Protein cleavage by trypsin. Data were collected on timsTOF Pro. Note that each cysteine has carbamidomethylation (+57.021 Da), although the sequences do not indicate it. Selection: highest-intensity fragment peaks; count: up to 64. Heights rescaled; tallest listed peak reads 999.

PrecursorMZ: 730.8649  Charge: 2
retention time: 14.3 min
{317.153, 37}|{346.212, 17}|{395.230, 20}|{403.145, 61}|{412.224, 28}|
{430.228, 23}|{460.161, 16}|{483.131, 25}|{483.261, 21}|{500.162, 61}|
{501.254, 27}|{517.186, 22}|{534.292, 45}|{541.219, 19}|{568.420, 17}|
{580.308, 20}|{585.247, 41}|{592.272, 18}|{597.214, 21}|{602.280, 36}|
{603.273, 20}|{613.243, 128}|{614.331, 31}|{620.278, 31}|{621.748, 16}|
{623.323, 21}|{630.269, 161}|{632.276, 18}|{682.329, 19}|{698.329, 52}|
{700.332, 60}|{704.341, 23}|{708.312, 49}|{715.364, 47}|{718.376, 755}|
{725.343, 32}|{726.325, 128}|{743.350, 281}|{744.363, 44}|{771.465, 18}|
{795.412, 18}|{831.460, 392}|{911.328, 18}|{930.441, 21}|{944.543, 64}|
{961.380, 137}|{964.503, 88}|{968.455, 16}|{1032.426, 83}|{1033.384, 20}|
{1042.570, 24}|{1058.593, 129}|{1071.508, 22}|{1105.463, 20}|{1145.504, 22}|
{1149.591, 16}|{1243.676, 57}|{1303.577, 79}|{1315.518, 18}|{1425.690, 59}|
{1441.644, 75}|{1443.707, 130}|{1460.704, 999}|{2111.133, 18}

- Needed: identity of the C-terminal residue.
  K = lysine.

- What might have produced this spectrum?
  - GCGQNIIPSSTGAAK | 99%

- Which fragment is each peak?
  y4: 346.212
b4: 403.145
y5-NH3: 430.228
int. CGQN: 460.161
b5-NH3: 500.162
b5: 517.186
y6: 534.292
a6: 602.280
b6-NH3: 613.243
b6: 630.269
a7: 715.364
y8: 718.376
b7-H2O: 725.343
b7-NH3: 726.325
b7: 743.350
y9: 831.460
y10: 944.543
y11: 1058.593
y13: 1243.676

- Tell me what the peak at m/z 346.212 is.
  The ion y4 gives the peak at m/z 346.212; it corresponds to the last 4 residues (GAAK), charge 1+.

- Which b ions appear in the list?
  b4, b5, b6 and b7.

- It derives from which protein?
  Glyceraldehyde-3-phosphate dehydrogenase (AM588_10008980, A0A0W8DUZ4), residues 205 to 219 (shared; other genes: 8).

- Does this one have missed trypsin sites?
  Missed sites: 0.